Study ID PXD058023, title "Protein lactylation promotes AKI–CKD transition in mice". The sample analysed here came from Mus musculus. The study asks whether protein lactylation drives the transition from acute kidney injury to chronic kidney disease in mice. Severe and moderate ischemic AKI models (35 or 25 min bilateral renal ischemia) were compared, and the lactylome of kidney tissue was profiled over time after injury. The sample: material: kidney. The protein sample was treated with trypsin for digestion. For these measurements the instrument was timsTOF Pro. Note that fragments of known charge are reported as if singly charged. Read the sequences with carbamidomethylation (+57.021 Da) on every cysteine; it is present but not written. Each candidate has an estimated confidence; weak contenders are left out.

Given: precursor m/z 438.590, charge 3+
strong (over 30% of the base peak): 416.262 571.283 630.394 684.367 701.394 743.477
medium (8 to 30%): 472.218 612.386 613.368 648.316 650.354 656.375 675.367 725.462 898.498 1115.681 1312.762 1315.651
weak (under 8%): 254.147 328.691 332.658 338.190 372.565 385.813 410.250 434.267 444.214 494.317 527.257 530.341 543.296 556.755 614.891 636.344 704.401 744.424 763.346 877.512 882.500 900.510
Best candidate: ARDEVIK[hydroxyisobutyryl]QLR (weak, 40%)
Peak identities:
416.26  y3
472.22  b4
571.28  b5
612.39  y4-18
613.37  y4-17
630.39  y4
656.38  a6
684.37  b6
743.48  y5
898.50  b7